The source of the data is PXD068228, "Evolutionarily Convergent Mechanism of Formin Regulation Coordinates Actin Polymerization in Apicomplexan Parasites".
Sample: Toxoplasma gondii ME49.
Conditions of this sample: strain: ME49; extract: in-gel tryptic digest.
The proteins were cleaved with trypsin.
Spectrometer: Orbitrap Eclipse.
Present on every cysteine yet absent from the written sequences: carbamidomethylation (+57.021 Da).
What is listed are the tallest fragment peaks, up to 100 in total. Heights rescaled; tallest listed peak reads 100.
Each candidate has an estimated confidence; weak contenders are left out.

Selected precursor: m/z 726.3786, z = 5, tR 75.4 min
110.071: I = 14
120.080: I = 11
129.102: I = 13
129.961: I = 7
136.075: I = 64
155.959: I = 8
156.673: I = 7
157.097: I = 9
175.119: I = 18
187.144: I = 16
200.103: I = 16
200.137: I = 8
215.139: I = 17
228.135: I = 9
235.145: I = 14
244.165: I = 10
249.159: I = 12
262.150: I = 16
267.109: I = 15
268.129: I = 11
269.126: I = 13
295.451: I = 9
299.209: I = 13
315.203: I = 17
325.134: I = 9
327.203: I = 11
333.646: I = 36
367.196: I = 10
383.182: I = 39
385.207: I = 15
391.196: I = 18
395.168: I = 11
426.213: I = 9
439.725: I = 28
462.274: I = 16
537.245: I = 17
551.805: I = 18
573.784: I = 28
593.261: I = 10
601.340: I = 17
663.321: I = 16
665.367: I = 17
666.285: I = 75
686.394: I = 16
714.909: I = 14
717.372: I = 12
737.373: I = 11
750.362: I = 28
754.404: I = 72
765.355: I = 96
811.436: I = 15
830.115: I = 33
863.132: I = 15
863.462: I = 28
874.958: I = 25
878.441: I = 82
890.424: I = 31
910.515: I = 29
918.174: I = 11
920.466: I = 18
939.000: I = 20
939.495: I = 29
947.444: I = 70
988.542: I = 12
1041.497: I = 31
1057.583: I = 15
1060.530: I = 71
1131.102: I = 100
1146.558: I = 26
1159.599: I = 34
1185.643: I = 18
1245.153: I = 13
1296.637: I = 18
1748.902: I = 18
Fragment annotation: 110.07 is immonium H, 129.10 is internal-VG-28, 136.08 is immonium Y, 157.10 is internal-VG, 175.12 is y1, 228.14 is internal-QV, 262.15 is y2, 269.13 is b5(2+), 325.13 is b6-17(2+), 327.20 is internal-VGGI, 333.65 is b6(2+), 383.18 is b7(2+), 385.21 is internal-PSTV, 391.20 is y3, 439.73 is b8(2+), 537.25 is b5, 593.26 is y5, 666.29 is b6, 754.40 is y21(3+), 765.36 is b7, 830.12 is y24(3+), 863.13 is y25(3+), 863.46 is y25(3+) isotope, 874.96 is y16(2+), 878.44 is b8, 890.42 is y8, 939.00 is y17(2+), 939.50 is y17(2+) isotope, 947.44 is y9, 988.54 is y18(2+), 1041.50 is b9, 1060.53 is y10, 1131.10 is y21(2+), 1159.60 is y11, 1748.90 is y16
Peptide candidates:
1) HSSPQEVLYVGGIPSTVKPQQVHVLGPTVSDESR (0.99)
Modifications: none
Monoisotopic mass: 3626.8693 Da
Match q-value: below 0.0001
Measured neutral mass: 3626.857 Da
Residues whose order the peaks leave open: H1-Q5, G11-I13, P14-T16, P19-H23, P27-V29, S30-D31